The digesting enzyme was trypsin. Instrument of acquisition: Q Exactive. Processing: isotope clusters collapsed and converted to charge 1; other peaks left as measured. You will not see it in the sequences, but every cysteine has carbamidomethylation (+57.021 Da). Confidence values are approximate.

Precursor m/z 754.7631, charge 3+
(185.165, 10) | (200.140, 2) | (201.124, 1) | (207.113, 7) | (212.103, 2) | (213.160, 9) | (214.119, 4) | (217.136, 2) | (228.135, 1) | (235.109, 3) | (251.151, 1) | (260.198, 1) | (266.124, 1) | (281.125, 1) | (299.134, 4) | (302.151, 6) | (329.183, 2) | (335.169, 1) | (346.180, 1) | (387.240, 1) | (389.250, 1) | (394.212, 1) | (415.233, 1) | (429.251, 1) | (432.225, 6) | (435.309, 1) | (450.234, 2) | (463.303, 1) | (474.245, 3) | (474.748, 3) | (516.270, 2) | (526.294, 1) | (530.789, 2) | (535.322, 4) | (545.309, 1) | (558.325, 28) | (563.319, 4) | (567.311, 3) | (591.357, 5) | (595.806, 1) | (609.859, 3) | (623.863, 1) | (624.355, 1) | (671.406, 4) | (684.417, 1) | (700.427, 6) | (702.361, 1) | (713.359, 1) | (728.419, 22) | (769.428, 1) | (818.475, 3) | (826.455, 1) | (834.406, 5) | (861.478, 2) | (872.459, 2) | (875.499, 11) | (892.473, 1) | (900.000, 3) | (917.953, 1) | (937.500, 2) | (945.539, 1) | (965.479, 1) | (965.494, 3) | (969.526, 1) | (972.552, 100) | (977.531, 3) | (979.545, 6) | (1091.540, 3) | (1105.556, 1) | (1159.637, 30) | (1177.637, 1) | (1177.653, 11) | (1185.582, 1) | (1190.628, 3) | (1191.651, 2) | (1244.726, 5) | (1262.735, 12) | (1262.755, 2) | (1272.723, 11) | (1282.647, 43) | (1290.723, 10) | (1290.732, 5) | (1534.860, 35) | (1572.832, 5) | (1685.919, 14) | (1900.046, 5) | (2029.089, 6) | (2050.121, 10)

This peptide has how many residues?
21 residues.

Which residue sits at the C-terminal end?
K, that is, lysine.

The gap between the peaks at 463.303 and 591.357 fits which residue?
Spacing 128.054 -> glutamine (Q), residue mass 128.059.

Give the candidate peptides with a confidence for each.
1. VILHQHPPGPTIPGFLPNSLK 0.99

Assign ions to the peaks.
m/z 185.17: a2
m/z 201.12: internal SL
m/z 212.10: internal PN
m/z 213.16: b2
m/z 251.15: internal LH
m/z 260.20: y2
m/z 266.12: internal HQ
m/z 281.13: internal PNS-H2O
m/z 299.13: internal PNS
m/z 302.15: internal PGF
m/z 415.23: internal IPGF
m/z 429.25: y8-H2O++
m/z 435.31: a4
m/z 450.23: internal PPGPT
m/z 463.30: b4
m/z 516.27: internal LHQH
m/z 558.33: y5
m/z 563.32: internal PPGPTI
m/z 591.36: b5
m/z 671.41: y6
m/z 700.43: a6
m/z 728.42: b6
m/z 818.48: y7
m/z 875.50: y8
m/z 972.55: y9
m/z 979.55: b9
m/z 1159.64: b11-H2O
m/z 1177.65: b11
m/z 1262.74: a12
m/z 1272.72: b12-H2O
m/z 1290.73: b12
m/z 1534.86: y15
m/z 2050.12: y19

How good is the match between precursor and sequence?
A theoretical m/z of 754.7634 puts the error at -0.4 ppm.

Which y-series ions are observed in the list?
y2, y5, y6, y7, y8, y9, y15 and y19.

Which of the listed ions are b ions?
b2, b4, b5, b6, b9, b11 and b12.